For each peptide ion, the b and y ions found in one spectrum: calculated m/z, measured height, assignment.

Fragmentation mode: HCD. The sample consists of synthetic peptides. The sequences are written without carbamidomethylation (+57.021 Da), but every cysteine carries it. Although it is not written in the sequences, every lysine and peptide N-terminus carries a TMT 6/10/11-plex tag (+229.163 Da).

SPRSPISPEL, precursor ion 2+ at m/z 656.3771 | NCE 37
132.102[20] y1 / 261.145[40] y2 / 317.202[160] b1 / 358.197[320] y3 / 377.724[20] b5²⁺ / 434.266[80] b6²⁺ / 445.229[110] y4 / 477.782[170] b7²⁺ / 526.309[50] b8²⁺ / 570.356[40] b3 /
590.830[320] b9²⁺ / 655.366[30] y6 / 657.388[1000] b4 / 742.398[10] y7 / 867.525[50] b6 / 954.557[110] b7 / 995.552[90] y9 / 1180.652[20] b9

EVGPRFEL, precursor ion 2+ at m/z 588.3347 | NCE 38
132.102[163] y1 / 261.145[47] y2 / 359.213[872] b1 / 384.732[896] b5²⁺ / 458.281[698] b2 / 515.303[1000] b3 / 522.787[768] b7²⁺ / 564.314[47] y4 / 612.355[47] b4 / 661.367[93] y5 /
718.388[360] y6 / 817.457[709] y7

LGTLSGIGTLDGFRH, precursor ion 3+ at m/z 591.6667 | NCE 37
156.077[590] y1 / 258.638[40] y4²⁺ / 312.178[30] y2 / 316.151[60] y5²⁺ / 343.254[110] b1 / 372.693[60] y6²⁺ / 400.276[50] b2 / 451.728[60] y8²⁺ / 459.246[30] y3 / 501.323[380] b3 /
516.268[380] y4 / 614.407[280] b4 / 631.295[700] y5 / 701.440[190] b5 / 744.379[220] y6 / 758.461[1000] b6 / 845.426[80] y7 / 871.545[140] b7 / 902.448[320] y8 / 928.567[130] b8 /
1029.614[50] b9

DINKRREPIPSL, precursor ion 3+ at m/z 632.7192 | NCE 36
219.134[167] y2 / 316.187[1000] y3 / 345.197[500] b1 / 484.288[167] y8²⁺ / 543.345[167] b5²⁺ / 621.396[417] b6²⁺ / 685.917[250] b7²⁺ / 719.938[167] y10²⁺ / 776.480[583] y11²⁺ / 790.985[167] b9²⁺ /
811.467[167] y7

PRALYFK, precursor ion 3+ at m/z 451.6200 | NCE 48
242.166[655] b2²⁺ / 277.684[138] b3²⁺ / 334.226[103] b4²⁺ / 376.276[1000] y1 / 415.758[69] b5²⁺ / 483.324[115] b2 / 489.292[46] b6²⁺ / 523.344[655] y2 / 554.361[57] b3 / 667.445[80] b4 /
686.407[218] y3 / 799.492[46] y4 / 830.509[46] b5 / 870.529[46] y5

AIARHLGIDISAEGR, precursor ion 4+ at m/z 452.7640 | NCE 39
175.119[250] y1 / 232.140[450] y2 / 260.168[20] b5³⁺ / 301.207[100] b1 / 316.870[20] b7³⁺ / 321.218[140] b4²⁺ / 361.183[300] y3 / 389.748[310] b5²⁺ / 392.907[50] b9³⁺ / 414.291[90] b2 /
432.220[390] y4 / 446.290[120] b6²⁺ / 474.801[650] b7²⁺ / 485.328[60] b3 / 519.252[660] y5 / 531.343[160] b8²⁺ / 588.856[1000] b9²⁺ / 632.336[70] y6 / 641.430[80] b4 / 645.398[20] b10²⁺ /
747.363[40] y7 / 948.594[60] b7

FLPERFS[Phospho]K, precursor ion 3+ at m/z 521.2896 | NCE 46
376.276[220] y1 / 377.239[960] b1 / 436.763[180] b5²⁺ / 490.323[1000] b2 / 587.375[30] b3 / 716.418[150] b4

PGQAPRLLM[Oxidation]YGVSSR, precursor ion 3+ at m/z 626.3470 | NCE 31
175.119[20] y1 / 418.751[10] b6²⁺ / 505.273[10] y5 / 583.340[30] b4 / 605.352[1000] b9²⁺ / 668.336[20] y6 / 715.395[10] b11²⁺ / 764.929[20] b12²⁺ / 808.445[10] b13²⁺ / 851.961[20] b14²⁺

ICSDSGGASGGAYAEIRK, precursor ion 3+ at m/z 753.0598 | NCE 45
266.692[40] y2²⁺ / 323.234[300] y3²⁺ / 343.254[680] b1 / 376.276[1000] y1 / 423.274[40] y5²⁺ / 503.285[470] b2 / 504.806[30] y6²⁺ / 532.377[80] y2 / 540.324[30] y7²⁺ / 568.835[20] y8²⁺ /
590.317[150] b3 / 597.346[60] y9²⁺ / 640.862[70] y10²⁺ / 645.461[320] y3 / 676.380[30] y11²⁺ / 704.891[40] y12²⁺ / 705.344[850] b4 / 733.402[60] y13²⁺ / 774.503[40] y4 / 776.918[120] y14²⁺ /
792.376[230] b5 / 834.431[40] y15²⁺ / 845.541[120] y5 / 849.397[270] b6 / 877.947[20] y16²⁺ / 906.419[760] b7 / 941.452[20] b17²⁺ / 957.962[40] y17²⁺ / 977.456[250] b8 / 1008.604[120] y6 /
1064.488[100] b9 / 1079.641[60] y7 / 1121.509[70] b10 / 1136.662[100] y8 / 1178.531[260] b11 / 1193.684[220] y9 / 1249.568[130] b12 / 1280.716[200] y10 / 1351.753[70] y11 / 1408.775[90] y12 /
1412.631[30] b13 / 1465.796[120] y13 / 1552.828[130] y14 / 1667.855[30] y15 / 1754.887[30] y16

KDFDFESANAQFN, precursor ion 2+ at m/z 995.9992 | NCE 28
133.061[60] y1 / 280.129[130] y2 / 408.188[60] y3 / 479.225[20] y4 / 587.428[30] b1 / 593.268[20] y5 / 620.834[90] b6²⁺ / 664.350[60] b7²⁺ / 699.869[110] b8²⁺ / 702.455[90] b2 /
751.337[20] y7 / 756.890[370] b9²⁺ / 792.409[530] b10²⁺ / 849.523[20] b3 / 856.438[1000] b11²⁺ / 929.972[390] b12²⁺ / 964.550[140] b4 / 1027.448[20] y9 / 1111.619[20] b5 / 1240.661[50] b6 /
1327.693[20] b7 / 1398.731[40] b8 / 1512.773[40] b9 / 1583.811[40] b10 / 1711.869[10] b11